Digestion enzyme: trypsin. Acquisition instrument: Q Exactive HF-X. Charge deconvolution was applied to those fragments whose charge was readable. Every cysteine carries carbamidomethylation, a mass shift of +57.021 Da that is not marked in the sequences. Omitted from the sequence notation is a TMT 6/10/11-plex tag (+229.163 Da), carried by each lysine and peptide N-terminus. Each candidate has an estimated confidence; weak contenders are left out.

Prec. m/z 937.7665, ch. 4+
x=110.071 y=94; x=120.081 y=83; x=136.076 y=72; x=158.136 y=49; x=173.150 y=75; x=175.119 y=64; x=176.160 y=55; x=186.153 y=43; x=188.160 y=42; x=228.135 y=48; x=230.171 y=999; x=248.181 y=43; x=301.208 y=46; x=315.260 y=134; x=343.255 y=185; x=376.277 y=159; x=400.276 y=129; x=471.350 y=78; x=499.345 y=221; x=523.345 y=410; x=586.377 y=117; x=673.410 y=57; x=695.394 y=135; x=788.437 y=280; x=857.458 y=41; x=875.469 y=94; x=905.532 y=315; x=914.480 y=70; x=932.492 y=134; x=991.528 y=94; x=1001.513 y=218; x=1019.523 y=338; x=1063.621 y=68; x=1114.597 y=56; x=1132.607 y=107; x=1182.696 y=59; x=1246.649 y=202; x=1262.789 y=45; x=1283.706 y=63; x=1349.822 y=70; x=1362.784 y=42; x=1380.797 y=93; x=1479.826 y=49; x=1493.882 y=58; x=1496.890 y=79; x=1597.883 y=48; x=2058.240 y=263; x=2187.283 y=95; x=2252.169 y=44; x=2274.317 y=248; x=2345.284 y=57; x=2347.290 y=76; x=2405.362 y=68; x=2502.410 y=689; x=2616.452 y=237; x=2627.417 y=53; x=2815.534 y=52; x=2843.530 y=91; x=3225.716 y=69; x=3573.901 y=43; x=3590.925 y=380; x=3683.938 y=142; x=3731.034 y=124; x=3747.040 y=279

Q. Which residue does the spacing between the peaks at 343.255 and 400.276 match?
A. The spacing comes out at 57.021. That corresponds to glycine (G), residue mass 57.021.

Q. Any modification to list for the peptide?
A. Modifications to report: none.

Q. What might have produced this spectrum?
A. IGVSSDSGSINPMSEGFKFSKPIGDFK, 99%

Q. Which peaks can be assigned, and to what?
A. 120.081 = F immonium; 228.135 = internal IN; 230.171 = cleaved tag; 315.260 = a1; 343.255 = b1; 376.277 = y1; 400.276 = b2; 471.350 = a3; 499.345 = b3; 523.345 = y2; 586.377 = b4; 673.410 = b5; 695.394 = y4; 788.437 = b6; 857.458 = b7-H2O; 875.469 = b7; 905.532 = y6; 914.480 = b8-H2O; 932.492 = b8; 991.528 = a9; 1001.513 = b9-H2O; 1019.523 = b9; 1114.597 = b10-H2O; 1132.607 = b10; 1246.649 = b11; 1262.789 = y7; 1349.822 = y8; 1496.890 = y9; 2058.240 = y12; 2187.283 = y13; 2252.169 = b18; 2274.317 = y14; 2405.362 = y15; 2502.410 = y16; 2616.452 = y17; 2815.534 = a21; 2843.530 = b21; 3225.716 = b25

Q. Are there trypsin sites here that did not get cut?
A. Missed sites: 1, after K18.

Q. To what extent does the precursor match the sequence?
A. The calculated m/z equals 937.7664; accordingly, the error equals +0.1 ppm.

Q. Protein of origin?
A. Nuclear pore complex protein Nup153 (NUP153, P49790), residues 934 to 960.

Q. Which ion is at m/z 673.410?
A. m/z 673.410 is due to b5, that is, the first 5 residues (IGVSS), charge 1+.